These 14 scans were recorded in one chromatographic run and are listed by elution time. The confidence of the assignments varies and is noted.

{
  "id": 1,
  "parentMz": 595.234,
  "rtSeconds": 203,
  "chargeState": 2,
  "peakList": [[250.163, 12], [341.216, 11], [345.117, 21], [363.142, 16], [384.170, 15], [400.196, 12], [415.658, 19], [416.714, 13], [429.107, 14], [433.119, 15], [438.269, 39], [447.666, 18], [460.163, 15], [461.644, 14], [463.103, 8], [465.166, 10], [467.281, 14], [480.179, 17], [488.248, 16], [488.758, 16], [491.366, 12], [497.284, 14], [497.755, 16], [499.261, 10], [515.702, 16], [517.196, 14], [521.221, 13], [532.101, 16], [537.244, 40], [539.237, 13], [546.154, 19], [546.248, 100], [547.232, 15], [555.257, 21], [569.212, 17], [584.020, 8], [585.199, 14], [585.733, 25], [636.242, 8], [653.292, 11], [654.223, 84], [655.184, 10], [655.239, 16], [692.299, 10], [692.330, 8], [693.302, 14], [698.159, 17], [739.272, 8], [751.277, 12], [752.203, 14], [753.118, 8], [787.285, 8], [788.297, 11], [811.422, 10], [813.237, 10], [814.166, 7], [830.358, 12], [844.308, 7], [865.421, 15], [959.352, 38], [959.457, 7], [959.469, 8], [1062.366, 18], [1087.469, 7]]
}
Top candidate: SRSS(ph)SS(ph)PPPK
How sure: 35%
Not ruled out: SRS(ph)SSS(ph)PPPK, 25%; S(ph)RSSSS(ph)PPPK, 20%
Peak annotations under the best match: 341.216 -> y3+, 438.269 -> y4+, 692.299 -> y6+, 585.199 -> b5+, 752.203 -> b6+, 400.196 -> b4-H3PO4+, 654.223 -> b6-H3PO4+, 751.277 -> b7-H3PO4+, 546.248 -> precursor-H3PO4++

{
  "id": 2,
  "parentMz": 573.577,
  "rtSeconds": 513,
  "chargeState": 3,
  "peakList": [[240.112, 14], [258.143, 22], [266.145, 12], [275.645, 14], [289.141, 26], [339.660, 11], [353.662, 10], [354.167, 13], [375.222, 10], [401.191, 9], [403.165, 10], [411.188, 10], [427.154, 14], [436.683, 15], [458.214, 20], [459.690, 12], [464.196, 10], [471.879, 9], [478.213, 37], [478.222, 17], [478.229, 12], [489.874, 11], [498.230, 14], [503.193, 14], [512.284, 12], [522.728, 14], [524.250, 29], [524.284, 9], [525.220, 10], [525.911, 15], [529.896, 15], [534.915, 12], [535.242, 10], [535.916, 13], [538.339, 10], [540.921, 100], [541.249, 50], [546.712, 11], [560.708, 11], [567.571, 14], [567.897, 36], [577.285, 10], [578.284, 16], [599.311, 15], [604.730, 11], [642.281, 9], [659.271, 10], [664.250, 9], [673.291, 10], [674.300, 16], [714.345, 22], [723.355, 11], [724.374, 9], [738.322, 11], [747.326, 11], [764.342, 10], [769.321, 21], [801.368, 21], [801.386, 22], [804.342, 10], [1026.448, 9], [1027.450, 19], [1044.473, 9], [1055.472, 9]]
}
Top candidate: RHDS(ph)VENSDSHVEK
How sure: 99%
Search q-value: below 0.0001
Stretches of unproven order: R1-V5, V12-K14
Peak annotations: 375.222 -> y3+, 512.284 -> y4+, 599.311 -> y5+, 714.345 -> y6+, 801.368 -> y7+, 401.191 -> y7++, 458.214 -> y8++, 1044.473 -> y9+, 522.728 -> y9++, 503.193 -> b8++, 560.708 -> b9++, 258.143 -> y2-H2O+, 1026.448 -> y9-H2O+, 1027.450 -> y9-NH3+, 478.213 -> b4-H3PO4+, 577.285 -> b5-H3PO4+, 289.141 -> b5-H3PO4++, 353.662 -> b6-H3PO4++, 664.250 -> b11-NH3++, 673.291 -> b12-H3PO4++, 540.921 -> precursor-H3PO4+++, 567.571 -> precursor-H2O+++, 567.897 -> precursor-NH3+++, 427.154 -> int SDSH

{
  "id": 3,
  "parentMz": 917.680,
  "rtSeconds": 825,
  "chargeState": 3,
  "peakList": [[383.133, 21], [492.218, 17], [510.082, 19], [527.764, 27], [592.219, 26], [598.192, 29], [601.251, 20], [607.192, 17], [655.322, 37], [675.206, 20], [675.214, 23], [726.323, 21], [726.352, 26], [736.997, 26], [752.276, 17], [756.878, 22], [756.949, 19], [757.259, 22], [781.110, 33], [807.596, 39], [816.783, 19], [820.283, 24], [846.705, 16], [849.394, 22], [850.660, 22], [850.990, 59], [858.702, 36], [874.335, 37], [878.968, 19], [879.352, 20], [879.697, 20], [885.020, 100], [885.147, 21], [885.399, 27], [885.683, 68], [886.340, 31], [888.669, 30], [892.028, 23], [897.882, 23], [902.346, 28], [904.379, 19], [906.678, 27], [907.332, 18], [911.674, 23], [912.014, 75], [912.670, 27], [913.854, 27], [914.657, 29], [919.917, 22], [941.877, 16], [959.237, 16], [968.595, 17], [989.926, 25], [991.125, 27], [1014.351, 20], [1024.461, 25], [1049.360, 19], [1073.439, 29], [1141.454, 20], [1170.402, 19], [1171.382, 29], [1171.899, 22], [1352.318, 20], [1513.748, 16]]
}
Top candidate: SDGAC(cam)DS(ph)PSS(ph)DKENSSQIAQDHQK
How sure: 25%
Not ruled out: SDGAC(cam)DS(ph)PSSDKENSS(ph)QIAQDHQK, 15%; SDGAC(cam)DS(ph)PSSDKENS(ph)SQIAQDHQK, 15%; S(ph)DGAC(cam)DSPSS(ph)DKENSSQIAQDHQK, 10%
Peak annotations under the best match: 655.322 -> y5+, 726.352 -> y6+, 527.764 -> y9++, 756.878 -> y13++, 897.882 -> y15++, 989.926 -> y17++, 1073.439 -> y18++, 888.669 -> y23+++, 1170.402 -> b21++, 675.206 -> b7-H3PO4+, 885.020 -> precursor-H3PO4+++, 911.674 -> precursor-H2O+++, 912.014 -> precursor-NH3+++

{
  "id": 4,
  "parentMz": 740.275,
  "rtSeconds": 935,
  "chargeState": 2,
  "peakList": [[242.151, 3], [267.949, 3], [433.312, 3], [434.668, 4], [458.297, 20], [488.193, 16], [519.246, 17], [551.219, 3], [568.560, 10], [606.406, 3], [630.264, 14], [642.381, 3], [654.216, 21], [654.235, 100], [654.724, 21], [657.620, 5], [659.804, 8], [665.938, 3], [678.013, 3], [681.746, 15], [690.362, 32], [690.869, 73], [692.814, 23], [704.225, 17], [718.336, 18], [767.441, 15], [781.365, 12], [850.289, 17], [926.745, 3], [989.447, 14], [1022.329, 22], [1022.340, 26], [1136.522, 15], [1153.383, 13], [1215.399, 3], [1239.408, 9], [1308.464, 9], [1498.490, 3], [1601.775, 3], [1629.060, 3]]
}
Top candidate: TAPGMGDQSGC(cam)Y(ph)R
How sure: 80%
Not ruled out: TAPGMGDQS(ph)GC(cam)YR, 10%
Peak annotations under the best match: 850.289 -> y6+, 1022.340 -> y8+, 1153.383 -> y9+, 654.235 -> y11++, 630.264 -> b7+, 704.225 -> y5-H2O+, 242.151 -> a3+

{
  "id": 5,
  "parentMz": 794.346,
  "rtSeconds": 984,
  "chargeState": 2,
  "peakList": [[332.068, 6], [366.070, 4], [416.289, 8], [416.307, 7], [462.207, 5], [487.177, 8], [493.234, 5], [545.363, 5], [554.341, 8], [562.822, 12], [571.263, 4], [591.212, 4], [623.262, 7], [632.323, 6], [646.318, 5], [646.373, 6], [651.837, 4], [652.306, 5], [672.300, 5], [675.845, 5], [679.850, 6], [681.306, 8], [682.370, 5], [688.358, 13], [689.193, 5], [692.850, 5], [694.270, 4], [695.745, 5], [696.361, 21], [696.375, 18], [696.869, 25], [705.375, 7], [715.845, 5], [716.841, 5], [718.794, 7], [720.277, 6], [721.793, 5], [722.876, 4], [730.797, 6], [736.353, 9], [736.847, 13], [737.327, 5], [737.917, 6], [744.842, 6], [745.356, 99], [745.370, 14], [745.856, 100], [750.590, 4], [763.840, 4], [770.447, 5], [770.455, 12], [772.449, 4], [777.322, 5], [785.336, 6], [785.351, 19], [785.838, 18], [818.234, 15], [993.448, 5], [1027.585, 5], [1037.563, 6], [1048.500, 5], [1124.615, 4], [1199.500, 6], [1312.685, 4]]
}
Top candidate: S(ph)ES(ph)PKEPEQLRK
How sure: 99%
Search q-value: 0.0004
Stretches of unproven order: S1-E2, P7-K12
Peak annotations: 770.455 -> y6+, 1027.585 -> y8+, 562.822 -> y9++, 646.318 -> y10++, 689.193 -> b5+, 818.234 -> b6+, 366.070 -> b3-H3PO4+, 591.212 -> b5-H3PO4+, 672.300 -> b11-H3PO4++, 745.356 -> precursor-H3PO4++, 785.336 -> precursor-H2O++, 745.856 -> precursor-H3PO4++ 13C

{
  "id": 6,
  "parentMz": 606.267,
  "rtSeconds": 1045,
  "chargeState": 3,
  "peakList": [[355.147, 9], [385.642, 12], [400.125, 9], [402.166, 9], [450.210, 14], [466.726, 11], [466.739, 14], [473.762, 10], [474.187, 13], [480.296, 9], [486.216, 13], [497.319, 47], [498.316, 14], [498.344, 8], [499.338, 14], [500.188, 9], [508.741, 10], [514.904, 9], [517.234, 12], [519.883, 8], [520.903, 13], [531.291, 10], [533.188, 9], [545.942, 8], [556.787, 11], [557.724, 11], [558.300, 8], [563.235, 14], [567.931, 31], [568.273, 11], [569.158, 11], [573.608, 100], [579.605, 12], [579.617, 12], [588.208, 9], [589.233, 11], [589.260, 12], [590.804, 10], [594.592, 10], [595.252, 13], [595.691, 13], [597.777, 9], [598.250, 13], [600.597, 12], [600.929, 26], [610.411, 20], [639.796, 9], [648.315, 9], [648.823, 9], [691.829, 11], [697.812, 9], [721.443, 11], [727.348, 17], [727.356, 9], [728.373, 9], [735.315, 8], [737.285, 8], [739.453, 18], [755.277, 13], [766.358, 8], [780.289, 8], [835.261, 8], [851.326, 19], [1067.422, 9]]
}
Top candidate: HQASDS(ph)ENEELPKPR
How sure: 98%
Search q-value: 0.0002
Stretches of unproven order: H1-D5, S6-E7, N8-E9, P12-R15
Peak annotations: 497.319 -> y4+, 610.411 -> y5+, 739.453 -> y6+, 639.796 -> y10++, 835.261 -> b7+, 480.296 -> y4-NH3+, 721.443 -> y6-H2O+, 590.804 -> y10-H3PO4++, 648.315 -> y11-H3PO4++, 691.829 -> y12-H3PO4++, 727.348 -> y13-H3PO4++, 737.285 -> b7-H3PO4+, 851.326 -> b8-H3PO4+, 595.691 -> b10-NH3++, 573.608 -> precursor-H3PO4+++, 600.597 -> precursor-NH3+++, 402.166 -> int QASD

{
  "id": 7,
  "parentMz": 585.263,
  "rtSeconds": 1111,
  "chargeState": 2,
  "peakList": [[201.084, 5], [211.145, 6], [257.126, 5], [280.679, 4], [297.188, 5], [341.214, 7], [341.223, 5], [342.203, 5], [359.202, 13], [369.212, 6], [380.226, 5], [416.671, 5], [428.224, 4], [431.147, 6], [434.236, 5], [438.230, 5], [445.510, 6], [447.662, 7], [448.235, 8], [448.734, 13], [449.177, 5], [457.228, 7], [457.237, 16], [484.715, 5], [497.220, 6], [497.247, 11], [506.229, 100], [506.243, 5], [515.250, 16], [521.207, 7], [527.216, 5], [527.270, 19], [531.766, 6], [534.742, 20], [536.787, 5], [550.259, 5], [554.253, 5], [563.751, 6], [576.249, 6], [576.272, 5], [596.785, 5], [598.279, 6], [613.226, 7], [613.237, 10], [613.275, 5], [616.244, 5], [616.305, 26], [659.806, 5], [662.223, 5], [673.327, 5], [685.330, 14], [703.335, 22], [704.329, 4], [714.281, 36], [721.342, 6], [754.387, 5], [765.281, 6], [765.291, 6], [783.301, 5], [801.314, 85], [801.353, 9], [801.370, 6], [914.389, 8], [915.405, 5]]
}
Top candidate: TGPLSTSS(ph)PSR
How sure: 95%
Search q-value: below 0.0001
Stretches of unproven order: S7-S8, P9-R11
Peak annotations: 359.202 -> y3+, 613.237 -> y5+, 714.281 -> y6+, 801.314 -> y7+, 914.389 -> y8+, 506.229 -> y9++, 534.742 -> y10++, 369.212 -> b4+, 428.224 -> y4-H3PO4+, 515.250 -> y5-H3PO4+, 616.305 -> y6-H3PO4+, 703.335 -> y7-H3PO4+, 783.301 -> y7-H2O+, 457.237 -> y9-H3PO4++, 497.220 -> y9-H2O++, 438.230 -> b5-H2O+, 576.249 -> precursor-H2O++, 211.145 -> int PL

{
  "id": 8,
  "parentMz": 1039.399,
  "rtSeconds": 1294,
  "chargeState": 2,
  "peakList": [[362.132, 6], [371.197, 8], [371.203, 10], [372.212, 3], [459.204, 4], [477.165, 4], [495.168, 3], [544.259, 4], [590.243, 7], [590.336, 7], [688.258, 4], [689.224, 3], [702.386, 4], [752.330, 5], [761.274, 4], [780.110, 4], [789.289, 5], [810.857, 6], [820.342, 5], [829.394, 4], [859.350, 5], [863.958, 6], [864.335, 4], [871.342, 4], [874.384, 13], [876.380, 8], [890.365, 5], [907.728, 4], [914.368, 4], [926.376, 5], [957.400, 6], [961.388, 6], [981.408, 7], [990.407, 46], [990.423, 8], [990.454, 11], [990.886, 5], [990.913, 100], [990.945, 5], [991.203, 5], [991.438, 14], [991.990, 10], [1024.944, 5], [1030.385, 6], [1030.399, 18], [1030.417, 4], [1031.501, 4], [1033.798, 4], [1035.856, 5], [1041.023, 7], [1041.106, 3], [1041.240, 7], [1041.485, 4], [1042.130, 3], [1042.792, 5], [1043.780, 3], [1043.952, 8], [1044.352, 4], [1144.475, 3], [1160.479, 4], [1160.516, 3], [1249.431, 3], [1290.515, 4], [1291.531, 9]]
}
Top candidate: S(ph)YEDLTESEDGAASGDSHK
How sure: 90%
Stretches of unproven order: S1-D4, L5-E7, S8-D16, S17-K19
Peak annotations: 371.203 -> y3+, 1160.479 -> y12+, 752.330 -> y15++, 362.132 -> b3-H3PO4+, 477.165 -> b4-H3PO4+, 590.243 -> b5-H3PO4+, 820.342 -> b7-H3PO4+, 990.407 -> precursor-H3PO4++, 1030.399 -> precursor-H2O++

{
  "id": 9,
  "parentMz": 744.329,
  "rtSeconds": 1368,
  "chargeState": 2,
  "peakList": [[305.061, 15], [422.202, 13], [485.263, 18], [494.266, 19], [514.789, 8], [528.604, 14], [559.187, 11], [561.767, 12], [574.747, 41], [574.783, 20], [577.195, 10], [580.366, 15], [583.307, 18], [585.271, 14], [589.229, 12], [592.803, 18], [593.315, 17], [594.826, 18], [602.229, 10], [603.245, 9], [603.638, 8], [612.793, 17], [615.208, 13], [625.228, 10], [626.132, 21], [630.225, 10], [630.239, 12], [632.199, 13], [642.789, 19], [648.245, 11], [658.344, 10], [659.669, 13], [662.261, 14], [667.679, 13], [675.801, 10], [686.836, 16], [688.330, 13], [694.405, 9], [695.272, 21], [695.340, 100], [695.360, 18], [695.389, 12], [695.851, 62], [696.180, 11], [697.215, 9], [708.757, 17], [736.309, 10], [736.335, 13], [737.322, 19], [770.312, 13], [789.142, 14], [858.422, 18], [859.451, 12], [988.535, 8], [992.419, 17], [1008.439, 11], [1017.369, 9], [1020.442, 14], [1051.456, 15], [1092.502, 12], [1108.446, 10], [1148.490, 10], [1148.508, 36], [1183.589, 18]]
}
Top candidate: HS(ph)PEVEAGEPSLR
How sure: 90%
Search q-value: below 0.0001
Stretches of unproven order: P3-V5, E6-A7, G8-R13
Peak annotations: 658.344 -> y6+, 858.422 -> y8+, 1183.589 -> y11+, 675.801 -> y12++, 305.061 -> b2+, 630.225 -> b5+, 583.307 -> y5-H2O+, 602.229 -> a5+, 695.340 -> precursor-H3PO4++

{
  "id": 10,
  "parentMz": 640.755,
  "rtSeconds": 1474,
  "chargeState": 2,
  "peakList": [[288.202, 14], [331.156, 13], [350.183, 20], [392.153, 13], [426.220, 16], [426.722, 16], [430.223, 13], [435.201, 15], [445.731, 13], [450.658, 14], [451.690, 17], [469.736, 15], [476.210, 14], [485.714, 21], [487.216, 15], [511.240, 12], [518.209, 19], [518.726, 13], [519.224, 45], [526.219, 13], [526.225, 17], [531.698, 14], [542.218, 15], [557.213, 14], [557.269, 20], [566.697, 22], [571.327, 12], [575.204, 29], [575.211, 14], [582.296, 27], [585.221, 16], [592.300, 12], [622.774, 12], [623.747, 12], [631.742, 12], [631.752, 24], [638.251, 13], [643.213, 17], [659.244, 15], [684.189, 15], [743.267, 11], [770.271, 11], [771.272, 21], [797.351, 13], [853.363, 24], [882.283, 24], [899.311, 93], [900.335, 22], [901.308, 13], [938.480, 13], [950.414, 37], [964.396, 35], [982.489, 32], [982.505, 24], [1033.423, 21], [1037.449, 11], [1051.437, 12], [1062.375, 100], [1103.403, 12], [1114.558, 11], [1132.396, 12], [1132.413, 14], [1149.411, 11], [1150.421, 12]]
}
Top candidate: KSDS(ph)SGQEYSL
How sure: 45%
Not ruled out: KSDSS(ph)GQEYSL, 35%; KS(ph)DSSGQEYSL, 15%
Peak annotations under the best match: 511.240 -> y4+, 331.156 -> b3+, 770.271 -> b7+, 899.311 -> b8+, 1062.375 -> b9+, 531.698 -> b9++, 1149.411 -> b10+, 575.211 -> b10++, 487.216 -> b5-H3PO4+, 882.283 -> b8-NH3+, 964.396 -> b9-H3PO4+, 1051.437 -> b10-H3PO4+, 1132.396 -> b10-NH3+, 526.219 -> b10-H3PO4++, 566.697 -> b10-NH3++, 631.752 -> precursor-H2O++, 1150.421 -> b10+ 13C

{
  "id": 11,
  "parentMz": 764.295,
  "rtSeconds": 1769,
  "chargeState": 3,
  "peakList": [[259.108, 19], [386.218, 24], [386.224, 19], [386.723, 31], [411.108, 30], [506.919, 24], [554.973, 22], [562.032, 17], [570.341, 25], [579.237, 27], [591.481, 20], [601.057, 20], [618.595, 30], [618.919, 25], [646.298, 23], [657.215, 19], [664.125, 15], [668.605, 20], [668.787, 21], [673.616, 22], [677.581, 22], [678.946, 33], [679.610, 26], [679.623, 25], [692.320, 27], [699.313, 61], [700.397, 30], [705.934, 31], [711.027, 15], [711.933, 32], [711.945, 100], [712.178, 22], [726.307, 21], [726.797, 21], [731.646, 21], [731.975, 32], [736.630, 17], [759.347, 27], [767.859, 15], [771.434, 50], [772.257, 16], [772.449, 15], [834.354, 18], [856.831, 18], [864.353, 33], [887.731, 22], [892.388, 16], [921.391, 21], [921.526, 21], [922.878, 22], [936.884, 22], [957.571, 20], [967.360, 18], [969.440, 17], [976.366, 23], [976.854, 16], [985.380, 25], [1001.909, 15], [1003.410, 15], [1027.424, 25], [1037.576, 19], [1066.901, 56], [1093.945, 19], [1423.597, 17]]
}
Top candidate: SAYQEYDS(ph)DS(ph)DVPEELKR
How sure: 85%
Stretches of unproven order: S1-A2, Q4-E5, Y6-V12, P13-R18
Peak annotations: 771.434 -> y6+, 386.224 -> y6++, 856.831 -> y13++, 985.380 -> y15++, 1066.901 -> y16++, 579.237 -> b5+, 668.787 -> y11-H3PO4++, 726.307 -> y12-H3PO4++, 976.366 -> y15-H2O++, 976.854 -> y15-NH3++, 731.646 -> precursor-H3PO4+++, 731.975 -> precursor-H3PO4+++ 13C

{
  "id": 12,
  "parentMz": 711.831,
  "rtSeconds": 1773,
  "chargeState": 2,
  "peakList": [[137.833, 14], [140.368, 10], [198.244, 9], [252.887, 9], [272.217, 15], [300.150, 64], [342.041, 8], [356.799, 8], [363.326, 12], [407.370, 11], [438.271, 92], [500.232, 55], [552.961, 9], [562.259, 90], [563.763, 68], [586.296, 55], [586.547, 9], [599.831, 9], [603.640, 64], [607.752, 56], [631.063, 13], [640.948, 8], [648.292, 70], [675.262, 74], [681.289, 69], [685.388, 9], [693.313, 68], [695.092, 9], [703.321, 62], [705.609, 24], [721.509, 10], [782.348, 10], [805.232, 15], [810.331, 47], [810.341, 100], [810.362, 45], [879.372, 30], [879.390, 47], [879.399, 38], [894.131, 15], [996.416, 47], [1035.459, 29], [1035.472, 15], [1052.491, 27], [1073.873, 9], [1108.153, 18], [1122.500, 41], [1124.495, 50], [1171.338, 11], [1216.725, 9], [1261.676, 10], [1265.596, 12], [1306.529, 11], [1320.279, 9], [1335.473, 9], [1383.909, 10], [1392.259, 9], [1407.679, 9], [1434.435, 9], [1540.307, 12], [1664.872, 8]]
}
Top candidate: EGLAELY(ph)EYKK
How sure: 85%
Not ruled out: EGLAELYEY(ph)KK, 5%
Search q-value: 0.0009
Stretches of unproven order: E1-L3, Y7-E8, Y9-K11
Peak annotations under the best match: 438.271 -> y3+, 810.341 -> y5+, 1052.491 -> y7+, 562.259 -> y8++, 300.150 -> b3+, 500.232 -> b5+, 1035.459 -> y7-NH3+, 703.321 -> precursor-NH3++

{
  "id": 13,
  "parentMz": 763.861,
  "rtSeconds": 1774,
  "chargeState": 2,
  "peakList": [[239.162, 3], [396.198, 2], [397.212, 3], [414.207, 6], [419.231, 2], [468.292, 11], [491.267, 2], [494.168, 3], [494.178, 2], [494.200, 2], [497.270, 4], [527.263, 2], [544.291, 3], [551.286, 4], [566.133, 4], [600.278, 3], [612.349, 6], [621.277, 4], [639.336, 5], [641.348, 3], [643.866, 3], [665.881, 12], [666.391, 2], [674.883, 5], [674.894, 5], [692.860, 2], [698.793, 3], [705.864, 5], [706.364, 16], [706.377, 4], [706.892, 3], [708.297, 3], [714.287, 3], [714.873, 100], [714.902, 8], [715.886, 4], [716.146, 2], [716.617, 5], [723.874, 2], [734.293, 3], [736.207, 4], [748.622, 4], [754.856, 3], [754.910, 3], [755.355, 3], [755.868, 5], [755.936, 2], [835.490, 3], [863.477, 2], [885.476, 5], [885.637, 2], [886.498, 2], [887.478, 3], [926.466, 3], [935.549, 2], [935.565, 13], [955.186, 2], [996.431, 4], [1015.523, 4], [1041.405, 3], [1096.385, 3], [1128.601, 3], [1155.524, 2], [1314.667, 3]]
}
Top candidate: RS(ph)TS(ph)PIIGSPPVR
How sure: 65%
Not ruled out: RST(ph)S(ph)PIIGSPPVR, 20%
Peak annotations under the best match: 468.292 -> y4+, 612.349 -> y6+, 935.565 -> y9+, 494.178 -> b4-H3PO4+, 1041.405 -> b9-H2O+, 714.873 -> precursor-H3PO4++, 754.856 -> precursor-H2O++, 755.355 -> precursor-NH3++

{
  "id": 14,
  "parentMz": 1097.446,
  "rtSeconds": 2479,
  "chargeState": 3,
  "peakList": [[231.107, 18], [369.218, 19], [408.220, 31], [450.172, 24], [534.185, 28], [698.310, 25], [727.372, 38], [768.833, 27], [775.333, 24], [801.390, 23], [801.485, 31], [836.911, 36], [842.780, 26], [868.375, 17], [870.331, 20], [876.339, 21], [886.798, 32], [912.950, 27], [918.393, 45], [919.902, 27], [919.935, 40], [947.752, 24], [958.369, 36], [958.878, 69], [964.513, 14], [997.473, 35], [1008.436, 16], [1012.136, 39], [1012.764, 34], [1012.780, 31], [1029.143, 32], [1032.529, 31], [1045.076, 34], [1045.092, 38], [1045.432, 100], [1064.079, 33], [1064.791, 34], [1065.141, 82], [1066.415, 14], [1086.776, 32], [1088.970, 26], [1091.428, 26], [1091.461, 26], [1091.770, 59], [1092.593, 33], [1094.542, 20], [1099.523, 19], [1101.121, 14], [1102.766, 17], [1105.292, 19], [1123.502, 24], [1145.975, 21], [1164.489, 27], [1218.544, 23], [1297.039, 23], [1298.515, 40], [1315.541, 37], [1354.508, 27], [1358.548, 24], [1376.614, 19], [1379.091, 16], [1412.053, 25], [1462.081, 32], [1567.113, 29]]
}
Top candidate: ASPITNDGEDEFVPSDGLDKDEY(ph)TFS(ph)PGK
How sure: 15%
Not ruled out: ASPITNDGEDEFVPS(ph)DGLDKDEYTFS(ph)PGK, 15%; AS(ph)PITNDGEDEFVPSDGLDKDEYTFS(ph)PGK, 10%; ASPITNDGEDEFVPSDGLDKDEYT(ph)FS(ph)PGK, 5%
Peak annotations under the best match: 958.369 -> y16++, 1145.975 -> y19++, 369.218 -> b4+, 450.172 -> y4-H2O+, 868.375 -> b9-NH3+, 1358.548 -> b13-NH3+, 1064.791 -> precursor-H3PO4+++, 1091.461 -> precursor-H2O+++, 1091.770 -> precursor-NH3+++, 958.878 -> y16++ 13C

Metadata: The sample analysed here came from Homo sapiens. The peptides come from proteins digested with trypsin.